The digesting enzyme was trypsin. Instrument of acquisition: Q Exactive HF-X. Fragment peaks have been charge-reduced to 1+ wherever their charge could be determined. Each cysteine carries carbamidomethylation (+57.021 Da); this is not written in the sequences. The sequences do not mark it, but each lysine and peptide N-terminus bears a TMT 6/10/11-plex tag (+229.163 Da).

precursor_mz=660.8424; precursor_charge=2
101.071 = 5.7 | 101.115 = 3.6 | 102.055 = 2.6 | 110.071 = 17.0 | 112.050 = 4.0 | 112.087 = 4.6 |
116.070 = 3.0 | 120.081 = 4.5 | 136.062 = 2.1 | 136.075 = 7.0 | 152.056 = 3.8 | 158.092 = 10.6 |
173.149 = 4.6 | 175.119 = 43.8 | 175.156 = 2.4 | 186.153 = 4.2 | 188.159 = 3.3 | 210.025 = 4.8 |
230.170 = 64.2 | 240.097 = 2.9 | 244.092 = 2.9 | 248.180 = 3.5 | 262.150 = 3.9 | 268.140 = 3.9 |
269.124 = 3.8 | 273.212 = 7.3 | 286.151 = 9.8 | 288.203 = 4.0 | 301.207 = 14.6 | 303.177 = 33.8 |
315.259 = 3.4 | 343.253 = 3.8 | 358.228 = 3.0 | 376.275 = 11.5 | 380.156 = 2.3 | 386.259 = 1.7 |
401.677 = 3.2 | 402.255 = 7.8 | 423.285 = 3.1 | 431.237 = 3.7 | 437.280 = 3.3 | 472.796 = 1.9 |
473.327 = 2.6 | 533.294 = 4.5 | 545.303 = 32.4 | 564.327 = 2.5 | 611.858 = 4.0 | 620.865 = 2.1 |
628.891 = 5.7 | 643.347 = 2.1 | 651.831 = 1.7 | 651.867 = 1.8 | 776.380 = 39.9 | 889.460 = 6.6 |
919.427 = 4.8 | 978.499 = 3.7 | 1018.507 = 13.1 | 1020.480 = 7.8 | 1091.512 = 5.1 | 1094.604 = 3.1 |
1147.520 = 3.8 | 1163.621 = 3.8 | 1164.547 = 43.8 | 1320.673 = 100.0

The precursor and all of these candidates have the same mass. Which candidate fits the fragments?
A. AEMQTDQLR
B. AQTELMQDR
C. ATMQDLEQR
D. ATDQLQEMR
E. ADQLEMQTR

C, ATMQDLEQR.

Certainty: 99%
Ion assignments:
precursor	1320.67
cleaved tag	230.17
y1	175.12
b5	776.38
y2	303.18
y4	545.30
b1	301.21
b7	1018.51
y1-NH3	158.09
y2-NH3	286.15
b2	402.26
y8	1020.48
a1	273.21
b6	889.46
imm. Q	101.07
y7	919.43
imm. R-NH3	112.09
b3	533.29
imm. E	102.06
b4-H2O	643.35
precursor-H2O++	651.83